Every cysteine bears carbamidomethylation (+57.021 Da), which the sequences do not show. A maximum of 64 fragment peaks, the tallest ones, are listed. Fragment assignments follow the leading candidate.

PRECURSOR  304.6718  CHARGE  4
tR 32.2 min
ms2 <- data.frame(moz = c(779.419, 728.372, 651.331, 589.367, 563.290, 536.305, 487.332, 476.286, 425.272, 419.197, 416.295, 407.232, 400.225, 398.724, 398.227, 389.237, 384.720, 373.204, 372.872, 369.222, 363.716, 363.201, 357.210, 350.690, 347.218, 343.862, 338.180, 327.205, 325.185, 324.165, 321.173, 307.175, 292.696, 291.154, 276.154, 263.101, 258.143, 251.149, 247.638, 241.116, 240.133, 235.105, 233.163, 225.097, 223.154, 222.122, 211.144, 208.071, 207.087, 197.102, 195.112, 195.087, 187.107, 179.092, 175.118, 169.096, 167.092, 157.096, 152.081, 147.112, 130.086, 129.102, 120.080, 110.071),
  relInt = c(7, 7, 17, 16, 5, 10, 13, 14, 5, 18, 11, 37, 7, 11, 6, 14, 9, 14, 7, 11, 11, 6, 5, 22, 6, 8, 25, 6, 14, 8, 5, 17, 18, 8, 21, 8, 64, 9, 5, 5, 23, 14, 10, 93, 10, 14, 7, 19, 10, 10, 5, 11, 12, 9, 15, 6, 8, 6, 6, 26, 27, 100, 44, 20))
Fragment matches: y1 147.112 | y2 276.154 | y3 389.237 | y4 536.305 | y5 651.331 | y6 779.419 | y8(3+) 343.862 | y9(3+) 372.872 | b2 187.107 | b3 324.165 | y1-18 129.102 | y1-17 130.086 | y2-18 258.143 | b2-18 169.096 | int. SHI 338.180 | int. IKD 357.210 | imm. H 110.071 | imm. F 120.080
Peptide matches:
1. VSHIKDFIEK: 0.99
Elemental formula: C56H90N14O16 | Bonds covered: 9 of 9 | Source protein: UBX domain-containing protein 2A (UBXN2A, P68543) | Residues: 196-205 | Taxon: Homo sapiens | Neutral mass: 1214.658 Da | Order not shown by the fragments: none

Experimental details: Organism of origin: Homo sapiens. Digestion enzyme: trypsin. Peptide fragmentation: HCD.